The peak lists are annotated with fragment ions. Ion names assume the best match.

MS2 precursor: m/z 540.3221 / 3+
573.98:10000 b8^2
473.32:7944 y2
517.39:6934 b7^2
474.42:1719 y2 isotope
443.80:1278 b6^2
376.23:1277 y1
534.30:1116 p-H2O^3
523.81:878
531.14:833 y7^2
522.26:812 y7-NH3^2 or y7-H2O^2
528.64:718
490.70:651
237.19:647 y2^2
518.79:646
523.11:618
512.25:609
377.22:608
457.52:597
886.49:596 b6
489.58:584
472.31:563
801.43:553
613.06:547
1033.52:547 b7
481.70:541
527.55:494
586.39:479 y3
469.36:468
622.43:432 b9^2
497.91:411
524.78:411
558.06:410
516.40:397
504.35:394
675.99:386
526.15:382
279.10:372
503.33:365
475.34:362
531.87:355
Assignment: [TMT6plex]-NTNVEVFLPK[TMT6plex]
ID confidence: confident
Modified residues: a TMT 6/10/11-plex tag on the N-terminus and a TMT 6/10/11-plex tag on K10
Precursor mass error: -3.2 ppm
Cleavages seen: 5 of 9
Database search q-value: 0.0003
Precursor neutral mass: 1617.944 Da
Stretches of unproven order: N1-N3, V4-V6

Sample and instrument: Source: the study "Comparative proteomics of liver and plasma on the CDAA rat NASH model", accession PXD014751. The biological material was derived from Rattus norvegicus. The digestion used trypsin. Spectra were recorded on Orbitrap Fusion Lumos using CID fragmentation. Expect fragment mass errors of up to 0.5 m/z.